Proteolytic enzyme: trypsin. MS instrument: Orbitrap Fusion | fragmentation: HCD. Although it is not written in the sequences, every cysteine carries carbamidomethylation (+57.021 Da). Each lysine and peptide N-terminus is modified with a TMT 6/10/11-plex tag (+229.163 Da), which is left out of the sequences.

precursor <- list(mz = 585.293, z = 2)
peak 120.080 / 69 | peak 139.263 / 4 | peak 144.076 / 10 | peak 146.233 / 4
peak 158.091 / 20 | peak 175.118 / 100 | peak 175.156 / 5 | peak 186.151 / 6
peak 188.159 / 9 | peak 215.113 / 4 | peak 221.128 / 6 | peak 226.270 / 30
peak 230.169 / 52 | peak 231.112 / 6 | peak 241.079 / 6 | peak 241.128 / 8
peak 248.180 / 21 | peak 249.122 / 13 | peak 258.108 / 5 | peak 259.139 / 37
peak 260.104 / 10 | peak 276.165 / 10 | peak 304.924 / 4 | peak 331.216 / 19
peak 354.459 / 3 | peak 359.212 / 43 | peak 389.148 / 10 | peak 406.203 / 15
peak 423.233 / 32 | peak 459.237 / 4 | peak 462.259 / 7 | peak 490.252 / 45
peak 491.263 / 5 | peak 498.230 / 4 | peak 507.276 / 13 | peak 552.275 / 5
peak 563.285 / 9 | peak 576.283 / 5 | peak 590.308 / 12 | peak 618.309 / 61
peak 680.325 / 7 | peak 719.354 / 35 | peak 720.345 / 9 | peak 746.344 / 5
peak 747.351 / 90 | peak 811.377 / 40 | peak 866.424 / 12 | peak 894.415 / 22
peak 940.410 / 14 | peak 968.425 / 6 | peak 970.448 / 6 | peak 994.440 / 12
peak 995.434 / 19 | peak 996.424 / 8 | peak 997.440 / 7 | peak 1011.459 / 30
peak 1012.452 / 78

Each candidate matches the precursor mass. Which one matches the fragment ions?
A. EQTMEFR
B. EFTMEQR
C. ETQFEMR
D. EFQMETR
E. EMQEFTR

Option E.

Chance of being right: 99%
Peak annotations: y1+ = 175.118, y2+ = 276.165, y3+ = 423.233, y4+ = 552.275, y6+ = 811.377, b1+ = 359.212, b2+ = 490.252, b3+ = 618.309, b4+ = 747.351, b5+ = 894.415, y1-NH3+ = 158.091, y2-NH3+ = 259.139, y3-NH3+ = 406.203, a1+ = 331.216, a2+ = 462.259, a4+ = 719.354, a5+ = 866.424, p-H2O++ = 576.283, FT-CO internal = 221.128, FT-H2O internal = 231.112, FT internal = 249.122, QE internal = 258.108, MQ internal = 260.104, MQE internal = 389.148, immonium F = 120.080, whole tag = 230.169